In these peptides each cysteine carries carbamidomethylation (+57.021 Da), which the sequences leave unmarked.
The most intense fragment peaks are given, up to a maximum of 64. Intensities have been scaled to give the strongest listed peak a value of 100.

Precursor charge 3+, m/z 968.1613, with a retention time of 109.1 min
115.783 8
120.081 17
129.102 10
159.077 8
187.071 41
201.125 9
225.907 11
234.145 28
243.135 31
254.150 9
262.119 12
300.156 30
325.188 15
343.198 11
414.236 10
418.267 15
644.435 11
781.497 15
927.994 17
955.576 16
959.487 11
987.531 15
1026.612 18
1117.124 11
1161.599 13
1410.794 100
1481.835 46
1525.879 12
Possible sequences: {"GELEENGSIFNTSSDTEVVLHLIAISK": "90%"}
Modified residues: none
Chemical formula: C126H204N32O46
Calculated mass: 2901.4607 Da
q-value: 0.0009
Peak annotations: 120.081 (immonium F), 129.102 (y1-H2O), 159.077 (a2), 187.071 (b2), 201.125 (y4-NH3++), 234.145 (y2), 300.156 (b3), 418.267 (y4), 644.435 (y6), 781.497 (y7), 987.531 (y18++)
Another precursor seems to contribute: AIASIAPTWAGPLPIVFGR, 2+, precursor 969.05. Ions: 343.198 (b4), 955.576 (y9), 1026.612 (y10), 1410.794 (y13), 1481.835 (y14)

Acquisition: Derived from Solanum lycopersicum. Recorded for this sample: strain: Micro-Tom; material: stamens from 10 mm floral buds. Enzymatic digestion was performed using trypsin. Instrument of acquisition: Q Exactive.